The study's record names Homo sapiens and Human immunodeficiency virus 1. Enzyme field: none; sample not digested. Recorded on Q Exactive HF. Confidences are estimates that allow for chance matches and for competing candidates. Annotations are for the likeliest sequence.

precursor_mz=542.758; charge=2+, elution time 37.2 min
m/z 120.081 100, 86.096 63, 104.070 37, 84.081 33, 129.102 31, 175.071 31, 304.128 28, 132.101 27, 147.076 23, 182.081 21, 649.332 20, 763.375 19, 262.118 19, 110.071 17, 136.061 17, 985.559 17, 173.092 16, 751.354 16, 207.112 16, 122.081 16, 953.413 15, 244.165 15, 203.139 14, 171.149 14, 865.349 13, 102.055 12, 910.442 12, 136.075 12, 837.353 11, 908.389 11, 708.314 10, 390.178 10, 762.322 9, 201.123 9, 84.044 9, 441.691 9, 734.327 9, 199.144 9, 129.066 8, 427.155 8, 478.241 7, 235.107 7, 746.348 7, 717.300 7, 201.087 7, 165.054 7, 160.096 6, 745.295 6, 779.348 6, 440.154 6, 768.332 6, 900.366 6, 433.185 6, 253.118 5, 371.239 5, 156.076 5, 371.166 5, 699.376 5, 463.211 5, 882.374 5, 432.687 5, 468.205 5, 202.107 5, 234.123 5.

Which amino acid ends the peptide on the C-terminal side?
Leucine or isoleucine (L/I)

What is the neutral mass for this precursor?
First m/z − 1.00728, then × 2: 1083.501 Da.

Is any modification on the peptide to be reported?
Yes. Mods: oxidation on M7.

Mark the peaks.
132.101,y1 +L
203.139,y2 +A
649.332,y6
763.375,y7 +N
910.442,y8 +F
175.071,b2 +SS
768.332,b7
882.374,b8 +N
441.691,b8(2+)
953.413,b9 +A
699.376,y7-CH4SO
746.348,y7-NH3
304.128,b3-H2O
865.349,b8-NH3
432.687,b8-H2O(2+)
468.205,b9-H2O(2+)
147.076,a2
207.112,internal-SF-CO
234.123,internal-FN-CO
235.107,internal-SF
262.118,internal-FN
390.178,internal-KM(ox)N
84.081,imm K-NH3
86.096,imm L/I
120.081,imm F

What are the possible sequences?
{"SSFNGKM(ox)NAL": 0.99}